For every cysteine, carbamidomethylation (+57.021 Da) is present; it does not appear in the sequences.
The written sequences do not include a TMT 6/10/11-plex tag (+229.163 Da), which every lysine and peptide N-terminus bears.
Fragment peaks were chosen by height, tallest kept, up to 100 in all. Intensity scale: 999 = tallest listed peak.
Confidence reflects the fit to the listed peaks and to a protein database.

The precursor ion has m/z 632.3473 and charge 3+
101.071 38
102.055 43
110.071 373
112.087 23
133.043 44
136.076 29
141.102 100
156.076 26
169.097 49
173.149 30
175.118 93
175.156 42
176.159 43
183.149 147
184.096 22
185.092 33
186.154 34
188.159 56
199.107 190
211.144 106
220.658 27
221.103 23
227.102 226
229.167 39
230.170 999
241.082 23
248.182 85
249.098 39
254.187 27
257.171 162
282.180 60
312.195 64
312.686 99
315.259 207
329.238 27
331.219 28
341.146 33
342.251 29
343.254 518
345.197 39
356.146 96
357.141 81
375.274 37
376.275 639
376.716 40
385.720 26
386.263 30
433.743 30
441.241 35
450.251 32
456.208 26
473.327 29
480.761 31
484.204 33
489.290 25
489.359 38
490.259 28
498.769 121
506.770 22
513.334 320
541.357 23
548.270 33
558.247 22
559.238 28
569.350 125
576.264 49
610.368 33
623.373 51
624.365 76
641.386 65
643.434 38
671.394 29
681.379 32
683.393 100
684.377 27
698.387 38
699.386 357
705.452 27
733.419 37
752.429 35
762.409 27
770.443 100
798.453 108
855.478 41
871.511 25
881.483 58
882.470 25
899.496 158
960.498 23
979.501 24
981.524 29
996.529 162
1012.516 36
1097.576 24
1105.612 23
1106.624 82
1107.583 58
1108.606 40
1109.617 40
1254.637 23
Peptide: not identified

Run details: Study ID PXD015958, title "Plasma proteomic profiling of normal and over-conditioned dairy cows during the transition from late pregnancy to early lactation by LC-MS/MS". This one is from Bos taurus. The sample: strain: Holstein; material: blood plasma. The sample was digested using trypsin. MS instrument: Q Exactive Plus.